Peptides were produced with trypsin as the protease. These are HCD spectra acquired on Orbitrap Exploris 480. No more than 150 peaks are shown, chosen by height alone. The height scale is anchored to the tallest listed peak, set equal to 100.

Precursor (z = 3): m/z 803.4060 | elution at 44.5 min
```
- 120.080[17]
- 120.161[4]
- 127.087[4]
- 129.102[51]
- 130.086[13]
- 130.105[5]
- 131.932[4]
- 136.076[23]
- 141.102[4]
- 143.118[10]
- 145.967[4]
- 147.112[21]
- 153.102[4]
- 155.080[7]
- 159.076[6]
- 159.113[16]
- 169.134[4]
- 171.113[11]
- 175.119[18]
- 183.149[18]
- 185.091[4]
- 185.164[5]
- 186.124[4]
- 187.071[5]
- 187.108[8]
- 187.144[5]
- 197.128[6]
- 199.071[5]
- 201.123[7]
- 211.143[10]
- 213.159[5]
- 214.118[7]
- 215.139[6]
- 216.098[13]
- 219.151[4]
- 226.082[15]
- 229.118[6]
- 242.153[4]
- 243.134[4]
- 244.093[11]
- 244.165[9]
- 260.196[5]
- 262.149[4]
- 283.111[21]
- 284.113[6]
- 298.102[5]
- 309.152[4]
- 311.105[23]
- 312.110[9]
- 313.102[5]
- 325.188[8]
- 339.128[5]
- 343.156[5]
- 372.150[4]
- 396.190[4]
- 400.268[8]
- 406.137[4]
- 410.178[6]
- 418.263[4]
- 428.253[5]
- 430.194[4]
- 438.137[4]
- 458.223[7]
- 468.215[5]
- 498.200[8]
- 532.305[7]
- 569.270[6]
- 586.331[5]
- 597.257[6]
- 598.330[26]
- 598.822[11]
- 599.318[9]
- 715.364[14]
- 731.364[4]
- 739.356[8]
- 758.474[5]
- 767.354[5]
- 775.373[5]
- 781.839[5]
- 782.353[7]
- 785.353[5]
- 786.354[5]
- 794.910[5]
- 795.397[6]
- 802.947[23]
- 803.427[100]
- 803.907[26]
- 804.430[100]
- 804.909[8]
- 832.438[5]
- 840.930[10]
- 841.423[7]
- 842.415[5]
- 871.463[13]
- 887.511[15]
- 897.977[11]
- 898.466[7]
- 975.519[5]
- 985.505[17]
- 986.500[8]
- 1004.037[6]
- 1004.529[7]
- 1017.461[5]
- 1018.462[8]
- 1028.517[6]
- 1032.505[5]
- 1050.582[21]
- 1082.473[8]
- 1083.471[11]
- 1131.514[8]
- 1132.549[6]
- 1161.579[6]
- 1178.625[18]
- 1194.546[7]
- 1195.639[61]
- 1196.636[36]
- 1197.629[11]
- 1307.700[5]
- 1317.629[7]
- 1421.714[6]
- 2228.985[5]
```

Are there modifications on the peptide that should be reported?
Modifications to report: none.

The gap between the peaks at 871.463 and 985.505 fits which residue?
The separation is 114.042, consistent with asparagine (N) at residue mass 114.043.

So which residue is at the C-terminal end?
Lysine, K.

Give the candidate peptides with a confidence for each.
{"ENGTGGVLGEEGLPLNGVEADRPK": "confident"}

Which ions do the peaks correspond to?
129.10 (y1-18); 130.09 (y1-17); 130.11 (y1-18 M+1); 147.11 (y1); 214.12 (int. GGV); 216.10 (a2); 226.08 (b2-18); 244.09 (b2); 244.17 (y2); 325.19 (int. PLN); 400.27 (y3); 586.33 (y5); 597.26 (b7-18); 598.33 (y11(2+)); 840.93 (y16(2+)); 871.46 (y8); 975.52 (y19(2+)); 985.51 (y9); 986.50 (y9 M+1); 1004.04 (y20(2+)); 1082.47 (b12-18); 1083.47 (b12-18 M+1); 1178.63 (y11-17); 1195.64 (y11); 1196.64 (y11 M+1)

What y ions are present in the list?
y1, y2, y3, y5, y8, y9, y11, y16, y19 and y20.

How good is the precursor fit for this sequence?
Using the theoretical m/z of 803.4066, one obtains an error of -0.7 ppm.

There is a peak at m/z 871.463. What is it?
At m/z 871.463 the ion is y8, which denotes the last 8 residues (GVEADRPK), charge 1+.